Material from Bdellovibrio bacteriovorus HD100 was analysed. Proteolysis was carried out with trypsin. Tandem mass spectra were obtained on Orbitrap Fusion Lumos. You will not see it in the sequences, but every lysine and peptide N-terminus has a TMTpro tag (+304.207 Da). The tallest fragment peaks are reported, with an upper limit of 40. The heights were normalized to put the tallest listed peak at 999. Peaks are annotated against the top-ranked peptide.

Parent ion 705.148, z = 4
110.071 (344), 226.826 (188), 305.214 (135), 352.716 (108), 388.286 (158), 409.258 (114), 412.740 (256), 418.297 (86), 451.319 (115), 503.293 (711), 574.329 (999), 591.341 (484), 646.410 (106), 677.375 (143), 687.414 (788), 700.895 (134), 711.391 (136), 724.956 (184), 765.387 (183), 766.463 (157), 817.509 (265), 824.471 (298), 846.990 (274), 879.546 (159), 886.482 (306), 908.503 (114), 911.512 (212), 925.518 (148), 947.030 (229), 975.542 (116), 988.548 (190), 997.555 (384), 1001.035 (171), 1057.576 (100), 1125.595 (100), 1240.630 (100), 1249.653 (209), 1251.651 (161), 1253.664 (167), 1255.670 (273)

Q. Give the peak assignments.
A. H immonium at 110.071 | tag ion at 305.214 | y8++ at 412.740 | y5 at 503.293 | y6 at 574.329 | b3 at 591.341 | internal-KED at 677.375 | y7 at 687.414 | precursor-NH3++++ at 700.895 | b8++ at 724.956 | b5 at 817.509 | y8 at 824.471 | b10++ at 846.990 | b11++ at 911.512 | y9 at 925.518 | b12++ at 947.030 | b13-H2O++ at 988.548 | b13++ at 997.555 | y16++ at 1001.035 | y17++ at 1057.576 | y11 at 1125.595 | y12 at 1240.630

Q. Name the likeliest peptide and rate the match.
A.
1. TQGLLAQKEDEATHLAGALSR [0.99]

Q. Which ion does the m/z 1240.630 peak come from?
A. m/z 1240.630 is labelled y12, which refers to the last 12 residues (DEATHLAGALSR), charge 1+.

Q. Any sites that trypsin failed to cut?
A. Count: 1. Location: after K8.

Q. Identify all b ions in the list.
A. b3, b5, b8, b10, b11, b12 and b13.